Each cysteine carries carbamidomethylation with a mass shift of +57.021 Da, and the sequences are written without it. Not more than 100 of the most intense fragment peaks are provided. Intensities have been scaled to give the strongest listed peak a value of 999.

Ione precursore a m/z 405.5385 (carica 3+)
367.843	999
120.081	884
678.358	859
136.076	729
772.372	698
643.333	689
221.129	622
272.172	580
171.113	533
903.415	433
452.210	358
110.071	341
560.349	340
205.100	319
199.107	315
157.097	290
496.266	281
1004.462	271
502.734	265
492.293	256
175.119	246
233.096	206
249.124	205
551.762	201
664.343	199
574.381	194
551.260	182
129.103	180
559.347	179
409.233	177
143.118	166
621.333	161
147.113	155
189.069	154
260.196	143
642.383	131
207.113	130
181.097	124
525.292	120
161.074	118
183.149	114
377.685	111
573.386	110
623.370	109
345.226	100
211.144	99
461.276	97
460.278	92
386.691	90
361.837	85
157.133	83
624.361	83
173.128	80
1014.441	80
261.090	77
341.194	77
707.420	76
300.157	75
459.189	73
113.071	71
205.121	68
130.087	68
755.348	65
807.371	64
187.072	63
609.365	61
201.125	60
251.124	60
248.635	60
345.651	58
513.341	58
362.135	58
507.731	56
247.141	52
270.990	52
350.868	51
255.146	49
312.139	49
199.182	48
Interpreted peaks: 175.119 (y1+ +R), 272.172 (y2+ +P), 409.233 (y3+ +H), 205.121 (y3++), 496.266 (y4+ +S), 248.635 (y4++), 643.333 (y5+ +F), 772.372 (y6+ +E), 386.691 (y6++), 903.415 (y7+ +M), 452.210 (y7++), 1004.462 (y8+ +T), 502.734 (y8++), 551.260 (y9++ +P), 367.843 (y9+++), 211.144 (b2+ +LP), 255.146 (y2-NH3+), 755.348 (y6-NH3+), 377.685 (y6-H2O++), 183.149 (a2+), 459.189 (PTME internal), 110.071 (Imm-H), 120.081 (Imm-F), 551.762 (y9++ isotope)
Best candidate: LPTMEFSHPR
Probability correct: 0.99
Calculated mass: 1213.5914 Da | Precursor mass error: +1.9 ppm | Protein: 5'-3' exonuclease PLD3 (Pld3, O35405) | Position in protein: 328-337 | Taxon: Mus musculus | Termini: one end was not made by the enzyme | Order taken from the database: none

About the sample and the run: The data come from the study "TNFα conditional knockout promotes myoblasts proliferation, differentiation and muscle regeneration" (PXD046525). The sample originates from Mus musculus. Digestion: trypsin. The fragmentation method was HCD, and the measurements were made on Orbitrap Exploris 480.